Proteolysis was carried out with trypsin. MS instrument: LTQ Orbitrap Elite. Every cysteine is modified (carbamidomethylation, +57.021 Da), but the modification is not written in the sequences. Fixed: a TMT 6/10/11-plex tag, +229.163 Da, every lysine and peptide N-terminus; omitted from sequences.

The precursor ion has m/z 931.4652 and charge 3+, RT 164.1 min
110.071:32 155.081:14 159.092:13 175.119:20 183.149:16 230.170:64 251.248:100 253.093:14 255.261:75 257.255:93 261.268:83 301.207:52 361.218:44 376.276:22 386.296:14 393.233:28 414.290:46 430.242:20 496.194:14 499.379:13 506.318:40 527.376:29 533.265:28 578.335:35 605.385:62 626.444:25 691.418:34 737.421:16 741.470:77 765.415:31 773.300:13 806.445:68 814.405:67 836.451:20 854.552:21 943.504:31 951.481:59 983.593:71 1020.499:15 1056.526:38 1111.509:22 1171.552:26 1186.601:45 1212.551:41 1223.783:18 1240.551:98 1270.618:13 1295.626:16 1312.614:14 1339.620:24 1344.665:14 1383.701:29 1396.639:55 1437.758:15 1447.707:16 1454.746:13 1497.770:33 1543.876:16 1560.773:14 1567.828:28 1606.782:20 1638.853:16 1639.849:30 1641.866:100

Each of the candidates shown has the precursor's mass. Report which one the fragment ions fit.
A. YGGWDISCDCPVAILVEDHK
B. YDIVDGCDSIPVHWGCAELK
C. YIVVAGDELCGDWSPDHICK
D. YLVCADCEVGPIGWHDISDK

Choice D (YLVCADCEVGPIGWHDISDK).

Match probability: 99%
Fragment assignments: {"376.28": "y1+", "578.34": "y3+", "691.42": "y4+", "806.45": "y5+", "943.50": "y6+", "1186.60": "y8+", "393.23": "b1+", "506.32": "b2+", "605.39": "b3+", "765.42": "b4+", "836.45": "b5+", "951.48": "b6+", "1111.51": "b7+", "1240.55": "b8+", "1339.62": "b9+", "1396.64": "b10+", "1606.78": "b12+", "737.42": "a4+", "1212.55": "a8+", "496.19": "int(GWHD)", "110.07": "imm(H)", "159.09": "imm(W)", "230.17": "whole tag"}